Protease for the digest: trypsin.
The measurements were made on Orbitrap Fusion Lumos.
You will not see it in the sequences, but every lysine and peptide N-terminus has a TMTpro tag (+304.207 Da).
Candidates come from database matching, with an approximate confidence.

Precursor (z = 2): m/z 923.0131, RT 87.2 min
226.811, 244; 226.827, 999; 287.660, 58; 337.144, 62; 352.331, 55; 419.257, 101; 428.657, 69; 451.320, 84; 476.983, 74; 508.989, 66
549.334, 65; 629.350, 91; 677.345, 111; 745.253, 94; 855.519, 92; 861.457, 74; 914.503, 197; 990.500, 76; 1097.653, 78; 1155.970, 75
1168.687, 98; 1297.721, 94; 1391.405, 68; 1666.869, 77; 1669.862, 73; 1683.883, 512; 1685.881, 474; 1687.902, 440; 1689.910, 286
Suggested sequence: NEEALELLFGHLR (99%)
Mods: only the fixed ones; Theoretical neutral mass: 1844.0117 Da; Observed mass: 1844.012 Da; Stretches of unproven order: F9-R13
Peak labels:
629.350 → y5
855.519 → y7
1097.653 → y9
549.334 → y9++
1168.687 → y10
1297.721 → y11
419.257 → b1
677.345 → b3
861.457 → b5
990.500 → b6
914.503 → precursor-NH3++